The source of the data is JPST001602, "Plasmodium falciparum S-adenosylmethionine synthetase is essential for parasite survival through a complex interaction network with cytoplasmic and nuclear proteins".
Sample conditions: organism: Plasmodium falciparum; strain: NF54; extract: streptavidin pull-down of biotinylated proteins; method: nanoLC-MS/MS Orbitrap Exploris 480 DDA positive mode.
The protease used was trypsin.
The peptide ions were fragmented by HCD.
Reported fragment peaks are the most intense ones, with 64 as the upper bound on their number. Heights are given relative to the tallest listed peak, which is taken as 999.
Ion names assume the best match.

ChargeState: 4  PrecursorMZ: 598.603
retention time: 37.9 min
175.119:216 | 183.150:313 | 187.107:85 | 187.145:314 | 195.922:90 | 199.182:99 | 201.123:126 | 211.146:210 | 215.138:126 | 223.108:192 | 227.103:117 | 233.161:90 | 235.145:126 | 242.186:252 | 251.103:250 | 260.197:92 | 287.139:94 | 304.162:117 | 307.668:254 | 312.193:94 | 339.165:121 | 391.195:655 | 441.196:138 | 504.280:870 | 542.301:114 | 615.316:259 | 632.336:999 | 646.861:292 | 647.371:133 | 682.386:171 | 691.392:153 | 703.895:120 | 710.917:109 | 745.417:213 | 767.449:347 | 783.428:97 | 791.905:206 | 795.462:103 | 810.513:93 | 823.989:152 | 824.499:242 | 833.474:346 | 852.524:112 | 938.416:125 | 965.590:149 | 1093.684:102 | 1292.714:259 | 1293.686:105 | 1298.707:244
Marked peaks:
ion	m/z
y1	175.119
y2	304.162
y3	391.195
y4	504.280
y5	632.336
y6	745.417
y11	1298.707
y17+++	647.371
b2	242.186
b8	852.524
b9	965.590
b10	1093.684
b14++	767.449
b15++	823.989
y2-NH3	287.139
y5-NH3	615.316
y5-H2O++	307.668
int. PI-CO	183.150
int. IT-CO	187.145
int. IS	201.123
int. PI	211.146
int. IT	215.138
int. PE	227.103
int. PIT	312.193
int. PEVD	441.196
Candidate sequences:
1. LKPITEGLLKPEVDLLQISER (confident, 99%)
Chemical formula: C108H187N27O33 | Cleavages seen: 12 of 20 | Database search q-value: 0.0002